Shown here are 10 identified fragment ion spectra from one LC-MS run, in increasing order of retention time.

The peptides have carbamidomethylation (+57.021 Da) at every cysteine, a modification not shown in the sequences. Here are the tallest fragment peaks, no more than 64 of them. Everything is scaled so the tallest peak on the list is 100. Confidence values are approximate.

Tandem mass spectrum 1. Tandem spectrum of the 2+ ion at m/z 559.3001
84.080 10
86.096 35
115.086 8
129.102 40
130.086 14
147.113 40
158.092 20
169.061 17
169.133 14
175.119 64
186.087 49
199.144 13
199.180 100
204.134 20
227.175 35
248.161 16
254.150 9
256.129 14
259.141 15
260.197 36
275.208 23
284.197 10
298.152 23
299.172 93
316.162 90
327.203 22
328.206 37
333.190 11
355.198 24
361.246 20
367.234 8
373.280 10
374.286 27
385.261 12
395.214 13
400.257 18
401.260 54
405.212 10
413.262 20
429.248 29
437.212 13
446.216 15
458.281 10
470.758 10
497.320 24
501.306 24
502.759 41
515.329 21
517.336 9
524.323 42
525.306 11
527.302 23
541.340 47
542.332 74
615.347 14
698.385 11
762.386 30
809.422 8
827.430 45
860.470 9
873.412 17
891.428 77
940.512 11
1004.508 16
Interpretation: LLEM[Oxidation]NPEKK, probability 0.99
Modified residues: oxidation on M4
Chemical formula: C48H84N12O16S
Annotation: y1 at 147.113; y2 at 275.208; y4 at 501.306; y5 at 615.347; y6 at 762.386; y7 at 891.428; y7++ at 446.216; y8 at 1004.508; y8++ at 502.759; b2 at 227.175; y1-H2O at 129.102; y1-NH3 at 130.086; y5-H2O++ at 299.172; y6-CH4SO at 698.385; y7-CH4SO at 827.430; y7-H2O at 873.412; y7-H2O++ at 437.212; y8-CH4SO at 940.512; y8-CH4SO++ at 470.758; a2 at 199.180; p-CH4SO++ at 527.302; int PEK at 355.198; K-NH3 immonium at 84.080; L/I immonium at 86.096

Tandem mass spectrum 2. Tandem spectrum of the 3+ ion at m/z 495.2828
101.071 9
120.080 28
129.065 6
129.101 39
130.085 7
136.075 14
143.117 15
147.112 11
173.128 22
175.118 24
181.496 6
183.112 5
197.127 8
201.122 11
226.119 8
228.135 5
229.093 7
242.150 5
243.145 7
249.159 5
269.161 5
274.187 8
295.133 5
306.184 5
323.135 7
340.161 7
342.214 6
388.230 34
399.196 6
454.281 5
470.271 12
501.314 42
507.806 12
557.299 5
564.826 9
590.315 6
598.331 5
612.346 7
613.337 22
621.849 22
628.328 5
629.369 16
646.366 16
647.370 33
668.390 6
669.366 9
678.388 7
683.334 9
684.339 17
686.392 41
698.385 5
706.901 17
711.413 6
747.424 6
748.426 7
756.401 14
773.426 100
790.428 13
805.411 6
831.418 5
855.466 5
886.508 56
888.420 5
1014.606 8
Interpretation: AGLNNKLSGQINVR, probability 0.99
Modified residues: none
Chemical formula: C62H110N22O20
Annotation: y1 at 175.118; y2 at 274.187; y3 at 388.230; y4 at 501.314; y5 at 629.369; y6 at 686.392; y7 at 773.426; y8 at 886.508; y9 at 1014.606; y9++ at 507.806; y10++ at 564.826; y11++ at 621.849; y12++ at 678.388; y13++ at 706.901; b2 at 129.065; b3 at 242.150; b6 at 598.331; b7 at 711.413; b9 at 855.466; y5-NH3 at 612.346; y6-NH3 at 669.366; y7-NH3 at 756.401; y11-NH3++ at 613.337; y13-NH3++ at 698.385; a2 at 101.071; int LS-CO at 173.128; int LS-H2O at 183.112; int LS at 201.122; int LN at 228.135; int NN at 229.093; int NK at 243.145; int GLNN at 399.196; int LNNK at 470.271

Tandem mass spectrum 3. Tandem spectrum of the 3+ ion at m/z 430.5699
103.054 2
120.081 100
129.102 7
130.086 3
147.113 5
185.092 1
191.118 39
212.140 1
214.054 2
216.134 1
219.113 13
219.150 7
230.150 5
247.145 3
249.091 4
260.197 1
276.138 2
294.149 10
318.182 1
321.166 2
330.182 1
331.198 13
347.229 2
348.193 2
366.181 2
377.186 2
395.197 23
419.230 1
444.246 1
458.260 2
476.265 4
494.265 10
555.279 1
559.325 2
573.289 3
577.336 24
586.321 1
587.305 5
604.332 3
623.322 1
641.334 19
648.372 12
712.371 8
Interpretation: SKIDELQESLK, probability 0.90
Modified residues: none
Chemical formula: C55H96N14O21
Annotation: y1 at 147.113; y2 at 260.197; y3 at 347.229; y5 at 604.332; y8+++ at 321.166; b2 at 216.134; b4 at 444.246; b5 at 573.289; y1-H2O at 129.102; y1-NH3 at 130.086; y4-H2O at 458.260; y5-H2O at 586.321; y5-NH3 at 587.305; b5-H2O at 555.279
Probable second peptide in the scan: FAFVTM[Oxidation]K, 2+, precursor 430.22. Ions: b2 at 219.113; y2 at 294.149; b3 at 366.181; y3 at 395.197; y4 at 494.265; y5 at 641.334; y6 at 712.371

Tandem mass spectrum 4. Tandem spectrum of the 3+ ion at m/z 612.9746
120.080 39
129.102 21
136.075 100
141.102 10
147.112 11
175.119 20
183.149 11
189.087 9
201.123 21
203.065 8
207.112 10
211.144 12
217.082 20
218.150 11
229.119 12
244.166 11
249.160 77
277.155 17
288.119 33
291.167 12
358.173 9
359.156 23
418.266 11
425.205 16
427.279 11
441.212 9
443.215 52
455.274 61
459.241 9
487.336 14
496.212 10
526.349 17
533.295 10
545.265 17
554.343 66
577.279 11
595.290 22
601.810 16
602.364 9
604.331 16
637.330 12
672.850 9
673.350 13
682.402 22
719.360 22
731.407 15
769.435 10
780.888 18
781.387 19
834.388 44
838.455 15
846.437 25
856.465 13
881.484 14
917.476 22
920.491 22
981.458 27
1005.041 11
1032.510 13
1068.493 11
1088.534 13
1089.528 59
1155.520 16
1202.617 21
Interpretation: RLNAVQSSFDDADSIAK, probability 0.99
Modified residues: none
Chemical formula: C77H125N23O29
Annotation: y1 at 147.112; y2 at 218.150; y4 at 418.266; y5 at 533.295; y6 at 604.331; y7 at 719.360; y8 at 834.388; y9 at 981.458; y10 at 1068.493; y11 at 1155.520; b4 at 455.274; b5 at 554.343; b6 at 682.402; b7 at 769.435; b8 at 856.465; y1-H2O at 129.102; y2-NH3 at 201.123; b8-H2O at 838.455; a4 at 427.279; a5 at 526.349; F immonium at 120.080

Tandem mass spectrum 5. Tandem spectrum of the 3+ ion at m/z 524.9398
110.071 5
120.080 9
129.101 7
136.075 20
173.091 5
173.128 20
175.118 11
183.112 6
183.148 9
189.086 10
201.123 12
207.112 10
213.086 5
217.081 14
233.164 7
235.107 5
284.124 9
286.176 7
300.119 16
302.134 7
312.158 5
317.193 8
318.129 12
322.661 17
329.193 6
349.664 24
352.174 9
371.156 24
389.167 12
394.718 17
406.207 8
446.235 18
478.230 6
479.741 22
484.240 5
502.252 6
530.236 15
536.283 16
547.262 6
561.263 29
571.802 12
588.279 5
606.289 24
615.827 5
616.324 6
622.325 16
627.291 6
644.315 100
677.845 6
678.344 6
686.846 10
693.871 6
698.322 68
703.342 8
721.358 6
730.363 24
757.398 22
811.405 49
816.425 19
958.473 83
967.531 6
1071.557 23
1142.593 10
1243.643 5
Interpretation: ISETAIFLHDEAAR, probability 0.99
Modified residues: none
Chemical formula: C69H109N19O23
Annotation: y1 at 175.118; y3 at 317.193; y4 at 446.235; y5 at 561.263; y6 at 698.322; y6++ at 349.664; y7 at 811.405; y7++ at 406.207; y8 at 958.473; y8++ at 479.741; y9 at 1071.557; y9++ at 536.283; y10 at 1142.593; y10++ at 571.802; y11 at 1243.643; y11++ at 622.325; y12++ at 686.846; y13++ at 730.363; b2 at 201.123; b5 at 502.252; y12-H2O++ at 677.845; y13-H2O++ at 721.358; b2-H2O at 183.112; b3-H2O at 312.158; b5-H2O at 484.240; a2 at 173.128; int TA at 173.091; int SE-CO at 189.086; int SE at 217.081; int ETA-H2O at 284.124; int TAI at 286.176; int SET-H2O at 300.119; int ETA at 302.134; int SET at 318.129; int SETA at 389.167; H immonium at 110.071; F immonium at 120.080; y12-H2O++ 13C at 678.344

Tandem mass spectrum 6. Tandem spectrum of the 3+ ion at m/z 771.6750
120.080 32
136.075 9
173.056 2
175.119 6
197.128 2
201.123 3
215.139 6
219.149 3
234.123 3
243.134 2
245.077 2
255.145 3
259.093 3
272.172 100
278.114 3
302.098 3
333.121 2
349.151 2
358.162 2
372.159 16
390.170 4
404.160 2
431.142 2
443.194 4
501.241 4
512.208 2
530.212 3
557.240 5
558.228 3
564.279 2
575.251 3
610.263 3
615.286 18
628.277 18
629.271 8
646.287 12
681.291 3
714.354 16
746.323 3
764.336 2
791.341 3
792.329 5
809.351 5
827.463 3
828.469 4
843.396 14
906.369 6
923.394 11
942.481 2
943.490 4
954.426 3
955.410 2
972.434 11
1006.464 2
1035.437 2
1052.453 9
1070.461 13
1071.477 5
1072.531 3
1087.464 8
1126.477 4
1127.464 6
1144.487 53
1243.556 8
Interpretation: ELM[Oxidation]ANAYNFVGDEEVNNDPR, probability 0.99
Modified residues: oxidation on M3
Chemical formula: C97H145N27O37S
Annotation: y1 at 175.119; y2 at 272.172; y4 at 501.241; y5 at 615.286; y6 at 714.354; y7 at 843.396; y8 at 972.434; y9 at 1087.464; y10 at 1144.487; y11 at 1243.556; b2 at 243.134; b3 at 390.170; b5 at 575.251; b6 at 646.287; b7 at 809.351; b8 at 923.394; b9 at 1070.461; y2-NH3 at 255.145; y8-H2O at 954.426; y8-NH3 at 955.410; y10-H2O at 1126.477; y10-NH3 at 1127.464; b3-H2O at 372.159; b4-H2O at 443.194; b5-H2O at 557.240; b5-NH3 at 558.228; b6-H2O at 628.277; b7-H2O at 791.341; b7-NH3 at 792.329; b8-NH3 at 906.369; b9-CH4SO at 1006.464; b9-H2O at 1052.453; a2 at 215.139; int GD at 173.056; int DE at 245.077; int EE at 259.093; int YN at 278.114; int GDE at 302.098; int M[Oxidation]AN at 333.121; int NAY at 349.151; int EEV at 358.162; int M[Oxidation]ANA at 404.160; int GDEE at 431.142; F immonium at 120.080; Y immonium at 136.075

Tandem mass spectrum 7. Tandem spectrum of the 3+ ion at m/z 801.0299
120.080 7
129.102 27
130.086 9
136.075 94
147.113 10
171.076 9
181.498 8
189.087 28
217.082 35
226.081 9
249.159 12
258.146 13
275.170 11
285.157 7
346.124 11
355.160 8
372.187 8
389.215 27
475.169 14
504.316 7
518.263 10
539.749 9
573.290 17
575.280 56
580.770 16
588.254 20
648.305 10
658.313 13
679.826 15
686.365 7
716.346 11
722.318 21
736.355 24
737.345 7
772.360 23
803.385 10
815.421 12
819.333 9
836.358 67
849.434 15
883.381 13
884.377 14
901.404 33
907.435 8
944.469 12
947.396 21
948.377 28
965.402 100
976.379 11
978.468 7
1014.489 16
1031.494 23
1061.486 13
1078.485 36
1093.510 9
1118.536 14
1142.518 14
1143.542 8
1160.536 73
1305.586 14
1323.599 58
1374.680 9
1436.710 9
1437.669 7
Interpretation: SEEELKSLDEYIENM[Oxidation]GENQK, probability 0.99
Modified residues: oxidation on M15
Chemical formula: C99H157N25O42S
Annotation: y1 at 147.113; y2 at 275.170; y3 at 389.215; y4 at 518.263; y5 at 575.280; y6 at 722.318; y7 at 836.358; y8 at 965.402; y9 at 1078.485; y9++ at 539.749; b2 at 217.082; b3 at 346.124; b4 at 475.169; b5 at 588.254; b6 at 716.346; b7 at 803.385; b9 at 1031.494; b10 at 1160.536; b10++ at 580.770; b11 at 1323.599; y1-H2O at 129.102; y1-NH3 at 130.086; y2-NH3 at 258.146; y3-NH3 at 372.187; y6-CH4SO at 658.313; y7-CH4SO at 772.360; y7-NH3 at 819.333; y8-CH4SO at 901.404; y8-H2O at 947.396; y8-NH3 at 948.377; y9-CH4SO at 1014.489; b10-H2O at 1142.518; b11-H2O at 1305.586; a2 at 189.087; Y immonium at 136.075

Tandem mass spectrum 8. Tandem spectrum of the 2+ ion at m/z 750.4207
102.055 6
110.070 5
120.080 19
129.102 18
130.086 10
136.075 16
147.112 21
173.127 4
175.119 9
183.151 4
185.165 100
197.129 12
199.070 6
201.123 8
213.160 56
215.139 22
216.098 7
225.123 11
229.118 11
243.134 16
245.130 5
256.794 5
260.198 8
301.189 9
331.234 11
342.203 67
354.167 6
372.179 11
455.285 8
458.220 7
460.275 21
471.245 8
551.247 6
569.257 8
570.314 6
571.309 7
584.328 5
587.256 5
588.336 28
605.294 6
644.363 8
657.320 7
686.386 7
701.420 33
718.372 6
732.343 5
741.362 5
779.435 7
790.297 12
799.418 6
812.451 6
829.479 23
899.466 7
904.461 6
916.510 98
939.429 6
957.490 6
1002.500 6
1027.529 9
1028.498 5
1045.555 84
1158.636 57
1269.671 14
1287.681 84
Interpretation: IVELESQLQEALK, probability 0.99
Modified residues: none
Chemical formula: C66H114N16O23
Annotation: y1 at 147.112; y2 at 260.198; y3 at 331.234; y4 at 460.275; y5 at 588.336; y6 at 701.420; y7 at 829.479; y8 at 916.510; y9 at 1045.555; y10 at 1158.636; y11 at 1287.681; b2 at 213.160; b3 at 342.203; b4 at 455.285; b5 at 584.328; b7 at 799.418; y1-H2O at 129.102; y1-NH3 at 130.086; y5-NH3 at 571.309; y7-NH3 at 812.451; y11-H2O at 1269.671; a2 at 185.165; int VE-CO at 201.123; int EL-CO at 215.139; int SQ at 216.098; int EL-H2O at 225.123; int VE at 229.118; int EL at 243.134; int ELE-H2O at 354.167; int ELE at 372.179; int VELE at 471.245; E immonium at 102.055

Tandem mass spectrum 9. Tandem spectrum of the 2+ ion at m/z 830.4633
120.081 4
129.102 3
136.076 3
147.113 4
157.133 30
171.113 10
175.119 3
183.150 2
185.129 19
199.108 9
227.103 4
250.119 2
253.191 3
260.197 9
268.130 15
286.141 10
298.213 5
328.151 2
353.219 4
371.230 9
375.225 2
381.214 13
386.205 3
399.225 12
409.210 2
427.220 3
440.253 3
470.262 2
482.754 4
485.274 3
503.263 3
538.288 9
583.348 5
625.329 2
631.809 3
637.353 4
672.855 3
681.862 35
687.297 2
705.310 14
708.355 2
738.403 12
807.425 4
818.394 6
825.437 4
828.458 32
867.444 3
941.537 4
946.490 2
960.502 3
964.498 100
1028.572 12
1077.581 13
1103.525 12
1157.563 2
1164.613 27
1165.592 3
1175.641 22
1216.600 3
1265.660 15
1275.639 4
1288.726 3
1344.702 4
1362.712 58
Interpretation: AIIPTSLPETVYDIK, probability 0.99
Modified residues: none
Chemical formula: C77H126N16O24
Annotation: y1 at 147.113; y2 at 260.197; y3 at 375.225; y4 at 538.288; y5 at 637.353; y6 at 738.403; y7 at 867.444; y8 at 964.498; y8++ at 482.754; y9 at 1077.581; y10 at 1164.613; y11 at 1265.660; y12 at 1362.712; y12++ at 681.862; b2 at 185.129; b3 at 298.213; b6 at 583.348; y1-H2O at 129.102; y8-H2O at 946.490; y12-H2O at 1344.702; y12-H2O++ at 672.855; a2 at 157.133; int PT-CO at 171.113; int PT at 199.108; int PE at 227.103; int PTS-H2O at 268.130; int PTS at 286.141; int PET at 328.151; int IPTS at 399.225; int SLPE at 427.220; int PETVYD at 705.310; Y immonium at 136.076

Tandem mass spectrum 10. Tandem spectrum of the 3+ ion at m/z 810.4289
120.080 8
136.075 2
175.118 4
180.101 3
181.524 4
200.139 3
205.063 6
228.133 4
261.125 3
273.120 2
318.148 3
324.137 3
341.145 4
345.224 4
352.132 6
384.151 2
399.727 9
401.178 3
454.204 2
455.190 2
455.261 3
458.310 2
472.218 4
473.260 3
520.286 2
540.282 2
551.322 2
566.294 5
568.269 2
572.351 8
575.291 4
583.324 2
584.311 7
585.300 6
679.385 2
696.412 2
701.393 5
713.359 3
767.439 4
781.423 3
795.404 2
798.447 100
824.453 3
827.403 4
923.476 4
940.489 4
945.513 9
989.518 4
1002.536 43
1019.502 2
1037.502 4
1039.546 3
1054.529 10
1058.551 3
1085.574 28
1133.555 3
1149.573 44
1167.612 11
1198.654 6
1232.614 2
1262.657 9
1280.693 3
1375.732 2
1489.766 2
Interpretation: GASGQALQNLNLIM[Oxidation]GFPENLGLR, probability 0.99
Modified residues: oxidation on M14
Chemical formula: C105H173N31O33S
Annotation: y1 at 175.118; y3 at 345.224; y4 at 458.310; y5 at 572.351; y6 at 701.393; y7 at 798.447; y7++ at 399.727; y8 at 945.513; y8++ at 473.260; y9 at 1002.536; y10 at 1149.573; y10++ at 575.291; y11 at 1262.657; y12 at 1375.732; b4 at 273.120; b5 at 401.178; b6 at 472.218; b7 at 585.300; b8 at 713.359; b9 at 827.403; b10 at 940.489; b11 at 1054.529; b12 at 1167.612; b13 at 1280.693; y7-NH3 at 781.423; y10-CH4SO at 1085.574; y11-CH4SO at 1198.654; b5-NH3 at 384.151; b6-H2O at 454.204; b6-NH3 at 455.190; b7-NH3 at 568.269; b11-NH3 at 1037.502; int NL-CO at 200.139; int M[Oxidation]G at 205.063; int NL at 228.133; int IM[Oxidation] at 261.125; int IM[Oxidation]G at 318.148; int PEN at 341.145; int M[Oxidation]GF at 352.132; int NLNL at 455.261; F immonium at 120.080

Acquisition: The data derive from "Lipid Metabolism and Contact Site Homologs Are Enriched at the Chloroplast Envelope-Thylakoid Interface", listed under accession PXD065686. The analysed material came from Lathyrus oleraceus. Sample conditions: material: chloroplast membrane fraction; extract: sucrose gradient membrane fraction, in-gel tryptic digest. Proteolysis was carried out with trypsin. Acquisition instrument: Orbitrap Eclipse.